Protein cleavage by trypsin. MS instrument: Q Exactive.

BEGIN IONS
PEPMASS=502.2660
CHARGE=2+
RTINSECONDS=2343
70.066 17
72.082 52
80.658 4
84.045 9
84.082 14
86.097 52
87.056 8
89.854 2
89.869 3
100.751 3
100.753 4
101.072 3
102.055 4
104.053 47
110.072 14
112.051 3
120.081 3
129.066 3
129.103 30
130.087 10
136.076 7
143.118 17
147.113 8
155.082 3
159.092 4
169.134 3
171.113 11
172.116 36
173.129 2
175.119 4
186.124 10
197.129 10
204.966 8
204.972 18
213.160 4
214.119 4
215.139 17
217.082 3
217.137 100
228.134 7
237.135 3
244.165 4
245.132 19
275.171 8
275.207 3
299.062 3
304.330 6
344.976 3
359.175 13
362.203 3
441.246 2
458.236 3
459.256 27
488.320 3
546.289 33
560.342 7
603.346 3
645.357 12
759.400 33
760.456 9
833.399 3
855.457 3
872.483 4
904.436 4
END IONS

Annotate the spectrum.
y1: 147.113
y3: 275.171
y4: 362.203
y5: 459.256
y6: 546.289
y7: 645.357
y8: 759.400
y9: 872.483
b2: 245.132
b3: 359.175
y1-H2O: 129.103
y1-NH3: 130.087
y5-H2O: 441.246
y9-NH3: 855.457
a2: 217.137
int. GA-CO: 101.072
int. GA: 129.066
int. NV-CO: 186.124
int. NV: 214.119
int. LN: 228.134
immonium P: 70.066
immonium V: 72.082
immonium K-NH3: 84.082
immonium L/I: 86.097
immonium N: 87.056
immonium M: 104.053

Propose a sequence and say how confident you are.
* MLNVSPSGAK | 99%

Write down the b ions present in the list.
b2 and b3.